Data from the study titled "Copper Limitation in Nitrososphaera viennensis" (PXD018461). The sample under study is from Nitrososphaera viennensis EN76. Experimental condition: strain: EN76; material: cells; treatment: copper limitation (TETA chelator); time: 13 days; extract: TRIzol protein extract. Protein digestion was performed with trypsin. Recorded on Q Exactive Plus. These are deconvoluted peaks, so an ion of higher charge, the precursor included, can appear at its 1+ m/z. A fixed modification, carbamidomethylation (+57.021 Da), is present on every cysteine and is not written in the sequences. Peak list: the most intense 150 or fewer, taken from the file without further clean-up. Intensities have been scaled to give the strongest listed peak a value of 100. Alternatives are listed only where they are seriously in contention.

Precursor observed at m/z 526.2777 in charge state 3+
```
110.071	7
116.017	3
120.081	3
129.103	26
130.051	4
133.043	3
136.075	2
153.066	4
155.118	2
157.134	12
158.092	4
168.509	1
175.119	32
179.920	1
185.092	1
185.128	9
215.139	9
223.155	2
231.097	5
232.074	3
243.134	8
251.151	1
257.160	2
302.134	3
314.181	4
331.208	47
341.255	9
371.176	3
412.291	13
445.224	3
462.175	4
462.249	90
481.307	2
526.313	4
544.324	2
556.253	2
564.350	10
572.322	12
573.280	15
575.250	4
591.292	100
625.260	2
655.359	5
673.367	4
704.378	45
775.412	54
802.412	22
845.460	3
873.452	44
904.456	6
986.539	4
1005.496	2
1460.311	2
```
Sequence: KVLACTEALEMGVR
Assignment confidence: 99%
Chemical formula: C66H117N19O21S2; Precursor error: -0.0 ppm; Source protein: Putative [LysW]-aminoadipate/[LysW]-glutamate kinase (argB, A0A060HQX8); Protein positions: 226-239; Organism: Nitrososphaera viennensis; Measured neutral mass: 1575.811 Da; Order not shown by the fragments: K1-L3, G12-V13
Fragment assignments:
- Imm-C(cam), 133.043
- int(LA-CO), 157.134
- y1-NH3+, 158.092
- y1+, 175.119
- int(LA), 185.128
- int(LE-CO), 215.139
- int(TE), 231.097
- int(AC), 232.074
- int(LE), 243.134
- y2-NH3+, 257.160
- int(TEA), 302.134
- y3-NH3+, 314.181
- y3+, 331.208
- b3+, 341.255
- b4+, 412.291
- y4-NH3+, 445.224
- y4+, 462.249
- a5+, 544.324
- b5+, 572.322
- y5-H2O+, 573.280
- y5+, 591.292
- b6-H2O+, 655.359
- b6+, 673.367
- y6+, 704.378
- y7+, 775.412
- b7+, 802.412
- a8+, 845.460
- b8+, 873.452
- y8+, 904.456
- b9+, 986.539
- y9+, 1005.496